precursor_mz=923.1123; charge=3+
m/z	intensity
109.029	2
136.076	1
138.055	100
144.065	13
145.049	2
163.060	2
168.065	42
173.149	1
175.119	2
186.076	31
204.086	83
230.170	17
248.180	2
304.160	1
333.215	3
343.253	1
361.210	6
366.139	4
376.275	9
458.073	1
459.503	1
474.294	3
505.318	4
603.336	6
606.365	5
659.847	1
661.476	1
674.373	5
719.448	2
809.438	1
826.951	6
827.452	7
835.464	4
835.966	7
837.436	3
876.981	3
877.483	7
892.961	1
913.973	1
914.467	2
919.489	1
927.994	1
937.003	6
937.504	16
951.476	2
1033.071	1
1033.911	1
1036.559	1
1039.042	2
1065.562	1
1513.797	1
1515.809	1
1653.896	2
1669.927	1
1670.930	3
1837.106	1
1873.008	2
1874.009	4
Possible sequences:
1. (+229.16)-MLEAYN(+1095.40)LTEK(+229.16) with an M+2 precursor (fairly confident, 90%)
Modified residues: a TMT 6/10/11-plex tag on the N-terminus, an N-glycan of composition HexNAc3Hex3 on N6 and a TMT 6/10/11-plex tag on K10
Molecular formula: C111[13C]8H195N17[15N]2O52S
Measured neutral mass: 2766.315 Da (M+2 peak)
Fragment ions:
136.076  Imm-Y
138.055  HexNAc fragment oxonium
144.065  HexNAc fragment oxonium
168.065  HexNAc-2H2O oxonium
186.076  HexNAc-H2O oxonium
204.086  HexNAc oxonium
230.170  whole tag
333.215  a1+
361.210  b1+
366.139  HexHexNAc oxonium
376.275  y1+
474.294  b2+
505.318  y2+
603.336  b3+
606.365  y3+
674.373  b4+
719.448  y4+
809.438  a5+
835.464  Y0++
835.966  Y0++ isotope
837.436  b5+
937.003  Y1++
937.504  Y1++ isotope
951.476  b6+
1669.927  Y0+
1670.930  Y0+ isotope
1873.008  Y1+
1874.009  Y1+ isotope

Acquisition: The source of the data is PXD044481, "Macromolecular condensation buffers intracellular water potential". Taxon: Mus musculus. Conditions of this sample: material: primary lung fibroblasts; tmt channels: control, hypoosmotic, hyperosmotic, low temperature, high temperature (duplicates) mixed in one run. Proteins were proteolysed with trypsin. The fragmentation method was HCD, and the measurements were made on Q Exactive.